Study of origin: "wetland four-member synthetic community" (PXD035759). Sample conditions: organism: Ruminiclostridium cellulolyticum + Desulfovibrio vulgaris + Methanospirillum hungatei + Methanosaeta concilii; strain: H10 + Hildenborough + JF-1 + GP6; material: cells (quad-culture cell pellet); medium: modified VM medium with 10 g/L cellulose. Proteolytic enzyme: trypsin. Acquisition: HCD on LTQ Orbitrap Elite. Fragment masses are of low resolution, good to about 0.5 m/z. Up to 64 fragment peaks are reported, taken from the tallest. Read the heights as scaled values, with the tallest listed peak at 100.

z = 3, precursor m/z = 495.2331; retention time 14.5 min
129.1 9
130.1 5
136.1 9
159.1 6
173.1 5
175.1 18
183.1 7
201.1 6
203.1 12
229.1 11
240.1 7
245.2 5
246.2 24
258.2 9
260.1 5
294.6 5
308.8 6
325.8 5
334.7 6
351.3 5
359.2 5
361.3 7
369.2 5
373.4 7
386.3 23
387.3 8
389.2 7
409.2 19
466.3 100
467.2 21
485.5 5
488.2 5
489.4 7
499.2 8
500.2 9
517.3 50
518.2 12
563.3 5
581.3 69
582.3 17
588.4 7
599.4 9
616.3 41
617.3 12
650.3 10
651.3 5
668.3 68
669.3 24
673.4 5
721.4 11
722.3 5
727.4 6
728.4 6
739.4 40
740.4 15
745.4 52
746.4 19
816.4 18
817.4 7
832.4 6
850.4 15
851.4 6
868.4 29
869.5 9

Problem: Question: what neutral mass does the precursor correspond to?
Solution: In daltons, 1482.677, from (m/z − 1.00728) × 3.

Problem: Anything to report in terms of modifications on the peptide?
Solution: None.

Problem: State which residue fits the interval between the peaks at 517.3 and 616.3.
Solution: The spacing comes out at 99.0. That corresponds to valine (V), residue mass 99.1.

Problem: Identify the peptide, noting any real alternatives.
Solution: KEQMVEASDGYAR
Chance of being right: 99%

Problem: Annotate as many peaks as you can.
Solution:
y4: 466.3
y5: 581.3
y6: 668.3
b6: 745.4
b4: 517.3
b5: 616.3
y7: 739.4
y8: 868.4
y6 M+1: 669.3
y2: 246.2
b3: 386.3
y4 M+1: 467.2
b6 M+1: 746.4
y3: 409.2
b7: 816.4
y1: 175.1
y5 M+1: 582.3
y7 M+1: 740.4
y8-H2O: 850.4
b4 M+1: 518.2
b5 M+1: 617.3
y2-NH3: 229.1
y7-H2O: 721.4
y6-H2O: 650.3
b5-NH3: 599.4
b4-NH3: 500.2
b2: 258.2
imm. Y: 136.1
y8 M+1: 869.5
b3 M+1: 387.3
b4-H2O: 499.2
b7 M+1: 817.4
b2-H2O: 240.1
b6++: 373.4
b5++: 308.8
y6++: 334.7
b6-H2O: 727.4
b3-NH3: 369.2
y5-H2O: 563.3

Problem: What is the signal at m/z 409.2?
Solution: The signal at m/z 409.2 corresponds to y3, namely the last 3 residues (YAR), charge 1+.

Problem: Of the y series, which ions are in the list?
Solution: y1, y2, y3, y4, y5, y6, y7 and y8.